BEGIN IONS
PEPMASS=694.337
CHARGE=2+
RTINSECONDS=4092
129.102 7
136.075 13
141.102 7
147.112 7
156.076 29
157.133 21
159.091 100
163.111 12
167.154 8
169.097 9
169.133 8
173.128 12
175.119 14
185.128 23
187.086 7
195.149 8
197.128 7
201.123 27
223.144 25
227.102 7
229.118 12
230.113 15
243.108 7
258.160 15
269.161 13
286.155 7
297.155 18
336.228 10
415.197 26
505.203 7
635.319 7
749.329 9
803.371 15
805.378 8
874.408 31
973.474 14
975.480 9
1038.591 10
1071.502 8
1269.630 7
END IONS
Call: DLWVASSC(+57.02)SLLH, firm, 99%
Modified residues: carbamidomethylation on C8
Intensity explained: 48%
Bond coverage: 6 of 11
Protein: 5-methyltetrahydropteroyltriglutamate--homocysteine methyltransferase (metE, Q8X8L5)
Precursor neutral mass: 1386.659 Da
Cleavage: one end was not made by the enzyme
Order not fixed by the main ion series: D1-L2, S6-L10
Fragment ions: 156.076 [y1]; 159.091 [immonium W]; 201.123 [a2]; 229.118 [b2]; 258.160 [int. WV-28]; 269.161 [y2]; 286.155 [int. WV]; 415.197 [b3]; 803.371 [y7]; 874.408 [y8]; 973.474 [y9]

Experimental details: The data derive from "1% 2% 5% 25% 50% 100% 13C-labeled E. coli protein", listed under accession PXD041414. This one is from Escherichia coli. The sample: material: cells; medium: M9 minimal medium with glucose; extract: TCA-acetone protein extract, FASP tryptic digest; treatment: 13C-glucose labelling; dose: 5% 13C atom abundance. Enzyme used for proteolysis: trypsin. MS instrument: Orbitrap Fusion | fragmentation: HCD.